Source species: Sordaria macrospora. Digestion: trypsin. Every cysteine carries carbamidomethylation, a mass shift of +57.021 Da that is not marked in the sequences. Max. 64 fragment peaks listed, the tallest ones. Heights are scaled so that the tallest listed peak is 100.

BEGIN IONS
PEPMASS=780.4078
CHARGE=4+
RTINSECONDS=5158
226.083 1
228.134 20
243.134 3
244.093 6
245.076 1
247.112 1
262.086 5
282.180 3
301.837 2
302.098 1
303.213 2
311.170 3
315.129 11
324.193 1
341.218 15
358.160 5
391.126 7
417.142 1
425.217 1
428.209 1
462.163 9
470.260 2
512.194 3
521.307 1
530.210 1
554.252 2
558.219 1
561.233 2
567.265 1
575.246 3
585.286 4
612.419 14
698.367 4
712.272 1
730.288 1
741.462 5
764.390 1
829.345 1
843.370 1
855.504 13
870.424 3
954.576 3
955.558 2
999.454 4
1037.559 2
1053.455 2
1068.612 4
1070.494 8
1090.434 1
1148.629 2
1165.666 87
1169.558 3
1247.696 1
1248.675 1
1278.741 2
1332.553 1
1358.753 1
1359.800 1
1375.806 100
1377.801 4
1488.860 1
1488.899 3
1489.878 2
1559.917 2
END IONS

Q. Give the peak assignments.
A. int(NE-H2O) 226.083, b2 228.134, int(IE) 243.134, int(NE) 244.093, int(ED) 245.076, int(VM[Oxidation]) 247.112, int(M[Oxidation]N) 262.086, int(AIP) 282.180, int(GDE) 302.098, y2 303.213, int(PNV) 311.170, int(NEA) 315.129, b3-NH3 324.193, b3 341.218, int(IED) 358.160, int(M[Oxidation]NE) 391.126, int(PNVN) 425.217, int(M[Oxidation]NEA) 462.163, b4 470.260, int(PLPNV) 521.307, int(PNVNE) 554.252, b5 585.286, y5 612.419, b6 698.367, y6 741.462, y7 855.504, b8 870.424, y8 954.576, b9 999.454, y9 1068.612, b10 1070.494, y10-NH3 1148.629, y10 1165.666, b11 1169.558, y11 1278.741, y12 1375.806, y13 1488.899, y14 1559.917

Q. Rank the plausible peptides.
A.
* NLIEDLGDEAVM[Oxidation]NEAIPLPNVNEPVLRK (0.99)

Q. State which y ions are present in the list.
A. y2, y5, y6, y7, y8, y9, y10, y11, y12, y13 and y14.

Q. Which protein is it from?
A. E3 ubiquitin ligase complex SCF subunit (SMACR_01944, A0A8S8ZGP0), residues 37 to 64.

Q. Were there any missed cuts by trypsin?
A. 1 in total, after R27.

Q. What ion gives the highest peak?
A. Identity of m/z 1375.806: y12 - the last 12 residues (PLPNVNEPVLRK), charge 1+.